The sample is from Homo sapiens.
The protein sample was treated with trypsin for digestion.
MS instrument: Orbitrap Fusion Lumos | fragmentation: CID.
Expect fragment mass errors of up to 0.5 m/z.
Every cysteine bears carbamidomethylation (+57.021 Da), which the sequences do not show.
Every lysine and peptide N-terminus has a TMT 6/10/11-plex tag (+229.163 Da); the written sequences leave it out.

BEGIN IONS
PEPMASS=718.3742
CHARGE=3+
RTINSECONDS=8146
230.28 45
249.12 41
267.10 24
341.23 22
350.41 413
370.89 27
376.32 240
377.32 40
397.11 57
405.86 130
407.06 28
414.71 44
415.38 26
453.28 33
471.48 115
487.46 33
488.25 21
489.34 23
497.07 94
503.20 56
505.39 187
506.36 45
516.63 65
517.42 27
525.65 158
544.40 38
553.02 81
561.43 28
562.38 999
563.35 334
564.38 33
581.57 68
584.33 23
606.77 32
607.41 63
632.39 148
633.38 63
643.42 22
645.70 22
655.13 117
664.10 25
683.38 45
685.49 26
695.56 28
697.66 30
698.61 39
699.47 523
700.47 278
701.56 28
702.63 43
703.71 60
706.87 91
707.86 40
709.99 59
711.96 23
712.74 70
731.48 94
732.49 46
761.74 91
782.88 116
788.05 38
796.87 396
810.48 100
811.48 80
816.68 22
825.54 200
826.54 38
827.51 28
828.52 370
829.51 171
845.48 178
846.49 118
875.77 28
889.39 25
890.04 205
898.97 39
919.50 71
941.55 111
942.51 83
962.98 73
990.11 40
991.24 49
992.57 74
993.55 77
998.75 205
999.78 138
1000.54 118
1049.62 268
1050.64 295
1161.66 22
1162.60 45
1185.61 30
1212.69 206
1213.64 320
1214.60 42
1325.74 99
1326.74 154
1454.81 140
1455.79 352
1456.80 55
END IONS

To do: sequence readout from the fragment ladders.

From precursor m/z 718.3742 and charge 3+, the neutral mass comes to 2152.101 Da.

The y ions, taken from the C-terminus, build up from water plus a proton (19.018):
y1 376.32: +357.30 = K(+229.16)
y2 505.39: +129.07 = E
y3 562.38: +56.99 = G
y4 699.47: +137.09 = H
y5 828.52: +129.05 = E
y6 941.55: +113.03 = L/I
y8 1161.66: +220.11 = possibly G + Y
Delta (MH+ - last y): 991.45 = residues not identified by this step

Beginning at a proton (1.007), read the b ions from the N-terminus:
b(n) 632.39: +631.38 = residues not identified by this step
b(n) 731.48: +99.09 = V
b(n) 845.48: +114.00 = N
b(n) 992.57: +147.09 = F
b(n) 1049.62: +57.05 = G
b(n) 1212.69: +163.07 = Y
b(n) 1325.74: +113.05 = L/I
b(n) 1454.81: +129.07 = E

Putting the steps together: [631.38 Da]VNFGYLEHGEK. This is not a full sequence. Read L as L or I.

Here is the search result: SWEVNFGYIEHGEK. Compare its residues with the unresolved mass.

(+229.16)-SWE accounts for the 631.38 gap (calc. 631.317).
Whole peptide: calculated 2152.099 Da, measured 2152.101.

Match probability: 0.99
Fragment assignments: y4++ = 350.41 | y1 = 376.32 | y1 isotope = 377.32 | y6++ = 471.48 | y2-H2O = 487.46 | b6++ = 497.07 | y2 = 505.39 | y2 isotope = 506.36 | b7++ = 525.65 | y7++ = 553.02 | y3 = 562.38 | y3 isotope = 563.35 | y8++ = 581.57 | b3 = 632.39 | b3 isotope = 633.38 | y9++ = 655.13 | y4 = 699.47 | y4 isotope = 700.47 | y10++ = 711.96 | b4 = 731.48 | b4 isotope = 732.49 | y11++ = 761.74 | b11++ = 796.87 | y5-H2O = 810.48 | y5 = 828.52 | y5 isotope = 829.51 | b5 = 845.48 | b5 isotope = 846.49 | y6 = 941.55 | y6 isotope = 942.51 | b6 = 992.57 | b7 = 1049.62 | y8 = 1161.66 | b8 = 1212.69 | b9 = 1325.74 | b10 = 1454.81